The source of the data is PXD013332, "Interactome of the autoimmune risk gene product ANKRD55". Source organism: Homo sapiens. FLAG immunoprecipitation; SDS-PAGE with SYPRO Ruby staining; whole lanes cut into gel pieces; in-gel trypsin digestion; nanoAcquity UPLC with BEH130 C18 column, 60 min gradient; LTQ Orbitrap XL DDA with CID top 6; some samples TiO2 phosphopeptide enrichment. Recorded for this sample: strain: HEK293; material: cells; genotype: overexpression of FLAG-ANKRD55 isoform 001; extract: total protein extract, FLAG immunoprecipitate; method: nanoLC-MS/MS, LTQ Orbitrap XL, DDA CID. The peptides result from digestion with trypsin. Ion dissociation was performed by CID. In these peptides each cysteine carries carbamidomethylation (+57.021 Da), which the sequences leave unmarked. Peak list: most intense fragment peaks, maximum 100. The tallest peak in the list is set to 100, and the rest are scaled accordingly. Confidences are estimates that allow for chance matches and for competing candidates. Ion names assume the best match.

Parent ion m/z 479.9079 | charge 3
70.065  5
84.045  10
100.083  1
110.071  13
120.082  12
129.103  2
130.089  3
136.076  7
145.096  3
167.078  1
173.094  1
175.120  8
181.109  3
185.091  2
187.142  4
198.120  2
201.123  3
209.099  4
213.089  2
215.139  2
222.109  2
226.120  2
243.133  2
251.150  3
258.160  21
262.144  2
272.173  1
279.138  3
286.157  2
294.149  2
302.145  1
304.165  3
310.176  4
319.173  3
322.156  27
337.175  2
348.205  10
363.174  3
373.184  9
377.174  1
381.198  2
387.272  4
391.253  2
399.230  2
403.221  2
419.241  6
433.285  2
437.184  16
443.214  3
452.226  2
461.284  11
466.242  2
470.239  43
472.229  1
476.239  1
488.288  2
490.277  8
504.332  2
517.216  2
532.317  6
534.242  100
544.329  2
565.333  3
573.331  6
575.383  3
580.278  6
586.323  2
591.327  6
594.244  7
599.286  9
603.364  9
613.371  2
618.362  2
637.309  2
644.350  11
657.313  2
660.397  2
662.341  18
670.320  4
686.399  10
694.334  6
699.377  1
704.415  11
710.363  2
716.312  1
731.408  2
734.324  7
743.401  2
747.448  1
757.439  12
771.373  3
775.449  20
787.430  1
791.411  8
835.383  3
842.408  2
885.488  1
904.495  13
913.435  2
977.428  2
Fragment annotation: 175.120 [y_1 +R], 322.156 [y_2 +M[Oxidation]], 437.184 [y_3 +D], 534.242 [y_4 +P], 734.324 [y_6 +AE], 977.428 [y_9 +AAT], 461.284 [b_4], 532.317 [b_5 +A], 603.364 [b_6 +A], 704.415 [b_7 +T], 775.449 [b_8 +A], 904.495 [b_9 +E], 373.184 [y_3-64], 470.239 [y_4-64], 517.216 [y_4-17], 670.320 [y_6-64], 716.312 [y_6-18], 842.408 [y_8-64], 913.435 [y_9-64], 686.399 [b_7-18], 757.439 [b_8-18], 504.332 [a_5], 145.096 [int(AT-28)], 173.094 [int(AT)], 185.091 [int(PD-28)], 213.089 [int(PD)], 251.150 [int(LH)], 348.205 [int(PLH)], 419.241 [int(PLHA)], 490.277 [int(PLHAA)], 591.327 [int(PLHAAT)], 70.065 [imm(P)], 84.045 [imm(E-18)], 110.071 [imm(H)]
Ranking:
  LPLHAATAEPDM[Oxidation]R	98%
Mods: oxidation on M12; Molecular formula: C61H100N18O20S; Mass error: -4.4 ppm; Matched intensity: 63%; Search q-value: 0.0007; Neutral mass: 1436.702 Da; Residues whose order the peaks leave open: L1-H4